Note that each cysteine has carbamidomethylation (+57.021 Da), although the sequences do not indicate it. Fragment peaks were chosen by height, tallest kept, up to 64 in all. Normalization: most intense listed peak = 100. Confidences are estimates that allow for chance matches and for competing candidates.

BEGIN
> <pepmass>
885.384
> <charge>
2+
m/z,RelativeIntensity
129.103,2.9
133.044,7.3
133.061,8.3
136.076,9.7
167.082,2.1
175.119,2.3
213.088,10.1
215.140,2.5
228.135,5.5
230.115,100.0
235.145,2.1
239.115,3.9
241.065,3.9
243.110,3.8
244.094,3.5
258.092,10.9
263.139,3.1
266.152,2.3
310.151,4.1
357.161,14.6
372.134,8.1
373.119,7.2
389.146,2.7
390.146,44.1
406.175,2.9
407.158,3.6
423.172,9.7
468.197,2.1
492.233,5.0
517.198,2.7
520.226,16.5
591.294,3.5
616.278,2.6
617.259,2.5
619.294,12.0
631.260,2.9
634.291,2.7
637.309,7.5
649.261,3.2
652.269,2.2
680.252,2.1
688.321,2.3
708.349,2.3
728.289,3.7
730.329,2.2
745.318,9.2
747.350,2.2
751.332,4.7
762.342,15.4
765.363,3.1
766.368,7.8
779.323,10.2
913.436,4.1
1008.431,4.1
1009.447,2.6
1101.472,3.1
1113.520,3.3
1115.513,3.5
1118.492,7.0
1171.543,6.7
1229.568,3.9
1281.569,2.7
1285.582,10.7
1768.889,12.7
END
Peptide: LNEYNQPCVYVCPN - high, 99%
Modified residues: only the fixed ones | Theoretical neutral mass: 1768.7549 Da | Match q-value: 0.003 | Protein: DEAD/DEAH box helicase family protein (HWQ14_10605, A0A7H8UE78) | Location: 78-91 | Observed mass: 1768.753 Da | Peptide ends: one end was not made by the enzyme | Order not fixed by the main ion series: L1-N2, E3-N5, P7-C8
Explained peaks: 133.044 (imm. C(cam)) | 133.061 (y1) | 136.076 (imm. Y) | 213.088 (y2-NH3) | 228.135 (b2) | 230.115 (y2) | 235.145 (internal VY-CO) | 243.110 (internal NQ) | 244.094 (internal NE) | 258.092 (internal PC) | 263.139 (internal VY) | 357.161 (internal PCV) | 372.134 (y3-H2O) | 373.119 (y3-NH3) | 389.146 (internal NEY-H2O) | 390.146 (y3) | 406.175 (internal YNQ) | 407.158 (internal NEY) | 423.172 (internal CVY) | 520.226 (internal PCVY) | 616.278 (b5-H2O) | 617.259 (b5-NH3) | 619.294 (internal PCVYV) | 634.291 (b5) | 652.269 (y5) | 745.318 (b6-NH3) | 751.332 (y6) | 762.342 (b6) | 779.323 (internal PCVYVC) | 1008.431 (y8) | 1009.447 (y8 13C) | 1101.472 (b9-NH3) | 1118.492 (b9) | 1281.569 (b10)

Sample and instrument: The analysed material came from Enterobacter cloacae. The sample: strain: ATCC 23355; material: cell lysate; extract: streptavidin enrichment of click-labelled proteins. Proteolytic enzyme: trypsin. Instrument of acquisition: Q Exactive Plus. The software merged each recognised isotope cluster into one peak at charge 1.